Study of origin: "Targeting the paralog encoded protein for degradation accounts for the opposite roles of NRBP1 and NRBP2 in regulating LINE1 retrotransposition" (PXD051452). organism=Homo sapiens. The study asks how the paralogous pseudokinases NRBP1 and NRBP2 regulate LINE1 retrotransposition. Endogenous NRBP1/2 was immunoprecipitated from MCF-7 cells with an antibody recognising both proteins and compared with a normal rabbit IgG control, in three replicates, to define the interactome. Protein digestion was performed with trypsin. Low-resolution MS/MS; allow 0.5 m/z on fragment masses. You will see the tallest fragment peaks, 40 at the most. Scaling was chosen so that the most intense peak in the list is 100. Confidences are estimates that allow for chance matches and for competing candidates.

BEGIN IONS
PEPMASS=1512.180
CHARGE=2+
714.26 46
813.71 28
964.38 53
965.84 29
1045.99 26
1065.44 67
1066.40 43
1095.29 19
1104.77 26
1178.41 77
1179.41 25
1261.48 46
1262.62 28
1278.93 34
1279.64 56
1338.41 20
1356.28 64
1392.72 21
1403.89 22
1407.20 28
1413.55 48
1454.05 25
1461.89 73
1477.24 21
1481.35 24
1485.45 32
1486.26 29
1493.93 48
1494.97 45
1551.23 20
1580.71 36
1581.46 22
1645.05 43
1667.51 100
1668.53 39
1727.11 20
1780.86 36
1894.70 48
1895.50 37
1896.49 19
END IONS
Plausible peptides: {"TPQNSADC(triox)TYNLSSTLTLTSTQYNSHK": 0.80}
Annotation: b7 = 714.26 | y8 = 964.38 | y9 = 1065.44 | y9 iso1 = 1066.40 | y10 = 1178.41 | y10 iso1 = 1179.41 | y11 = 1279.64 | b12-H2O = 1338.41 | b12 = 1356.28 | y12 = 1392.72 | y25++ = 1413.55 | y26++ = 1461.89 | y13 = 1493.93 | y13 iso1 = 1494.97 | y14 = 1580.71 | y15 = 1667.51 | y15 iso1 = 1668.53 | y16 = 1780.86 | y17 = 1894.70